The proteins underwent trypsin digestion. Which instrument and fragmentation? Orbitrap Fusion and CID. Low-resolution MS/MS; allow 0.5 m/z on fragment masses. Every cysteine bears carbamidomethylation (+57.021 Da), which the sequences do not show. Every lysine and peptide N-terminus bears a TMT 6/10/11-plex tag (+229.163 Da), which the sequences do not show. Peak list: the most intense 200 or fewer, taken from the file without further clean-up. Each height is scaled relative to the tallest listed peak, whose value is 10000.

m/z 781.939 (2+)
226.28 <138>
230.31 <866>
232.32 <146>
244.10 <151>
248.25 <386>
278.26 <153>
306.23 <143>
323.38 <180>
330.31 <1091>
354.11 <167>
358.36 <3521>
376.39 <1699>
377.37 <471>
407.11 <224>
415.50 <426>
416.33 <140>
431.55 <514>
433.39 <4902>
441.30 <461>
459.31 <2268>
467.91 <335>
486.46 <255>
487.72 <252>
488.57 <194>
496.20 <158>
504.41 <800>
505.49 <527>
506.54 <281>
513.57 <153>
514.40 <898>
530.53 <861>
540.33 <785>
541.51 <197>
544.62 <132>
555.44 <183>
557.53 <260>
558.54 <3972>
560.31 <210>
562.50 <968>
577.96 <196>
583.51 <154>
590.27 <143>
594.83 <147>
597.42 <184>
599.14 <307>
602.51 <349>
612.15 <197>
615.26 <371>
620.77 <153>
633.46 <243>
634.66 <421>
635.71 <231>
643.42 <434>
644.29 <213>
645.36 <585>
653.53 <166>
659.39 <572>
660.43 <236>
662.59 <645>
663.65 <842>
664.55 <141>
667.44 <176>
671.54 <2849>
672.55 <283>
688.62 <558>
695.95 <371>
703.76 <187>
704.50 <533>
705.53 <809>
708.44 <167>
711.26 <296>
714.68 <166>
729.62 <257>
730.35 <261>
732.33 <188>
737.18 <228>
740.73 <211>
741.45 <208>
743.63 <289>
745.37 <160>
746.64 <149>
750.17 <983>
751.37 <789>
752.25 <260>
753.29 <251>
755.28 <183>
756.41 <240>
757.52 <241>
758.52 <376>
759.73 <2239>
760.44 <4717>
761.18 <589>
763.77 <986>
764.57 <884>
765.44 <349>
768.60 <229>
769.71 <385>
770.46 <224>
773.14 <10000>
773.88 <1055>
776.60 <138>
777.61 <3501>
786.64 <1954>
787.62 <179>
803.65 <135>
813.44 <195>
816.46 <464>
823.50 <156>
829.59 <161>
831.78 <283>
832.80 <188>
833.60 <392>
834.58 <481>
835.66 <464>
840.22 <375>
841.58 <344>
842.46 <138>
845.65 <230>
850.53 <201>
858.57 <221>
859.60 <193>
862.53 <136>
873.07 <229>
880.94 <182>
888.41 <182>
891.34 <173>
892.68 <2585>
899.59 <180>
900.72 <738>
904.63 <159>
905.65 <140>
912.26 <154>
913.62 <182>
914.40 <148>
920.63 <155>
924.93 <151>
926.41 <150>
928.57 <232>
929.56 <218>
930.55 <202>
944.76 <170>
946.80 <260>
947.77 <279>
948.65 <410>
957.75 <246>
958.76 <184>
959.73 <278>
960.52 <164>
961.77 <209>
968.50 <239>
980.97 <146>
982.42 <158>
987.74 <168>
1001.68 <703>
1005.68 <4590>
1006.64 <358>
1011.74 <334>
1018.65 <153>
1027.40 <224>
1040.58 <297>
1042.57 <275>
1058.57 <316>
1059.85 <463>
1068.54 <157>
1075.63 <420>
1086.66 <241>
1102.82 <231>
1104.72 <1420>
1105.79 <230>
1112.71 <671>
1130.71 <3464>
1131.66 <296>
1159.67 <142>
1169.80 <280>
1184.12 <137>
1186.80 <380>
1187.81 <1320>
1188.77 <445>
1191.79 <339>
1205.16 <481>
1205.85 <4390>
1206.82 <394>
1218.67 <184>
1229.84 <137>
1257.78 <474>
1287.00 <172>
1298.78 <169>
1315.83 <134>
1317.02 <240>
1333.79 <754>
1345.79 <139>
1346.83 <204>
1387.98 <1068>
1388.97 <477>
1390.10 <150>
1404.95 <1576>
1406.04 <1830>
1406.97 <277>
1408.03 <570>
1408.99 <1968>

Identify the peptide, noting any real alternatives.
1) QTVLDNTEGK | confident

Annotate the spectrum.
376.39,y1
433.39,y2
562.50,y3
663.65,y4
777.61,y5
892.68,y6
1005.68,y7
1104.72,y8
1205.85,y9
358.36,b1
459.31,b2
558.54,b3
671.54,b4
786.64,b5
900.72,b6
1001.68,b7
1130.71,b8
441.30,b2-H2O
768.60,b5-H2O
1112.71,b8-H2O
1169.80,b9-H2O
330.31,a1
530.53,a3
1187.81,b9 or y9-H2O
773.14,precursor-H2O(2+)
773.88,precursor-NH3(2+)
377.37,y1 13C
664.55,y4 13C
672.55,b4 13C
787.62,b5 13C
1006.64,y7 13C
1105.79,y8 13C
1131.66,b8 13C
1206.82,y9 13C

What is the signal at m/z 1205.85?
Peak m/z 1205.85 -> y9: the last 9 residues (TVLDNTEGK), charge 1+.

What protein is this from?
Serotransferrin (Tf, Q921I1), residues 556 to 565 (other genes whose proteins hold it: 1).

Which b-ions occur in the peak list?
b1, b2, b3, b4, b5, b6, b7 and b8.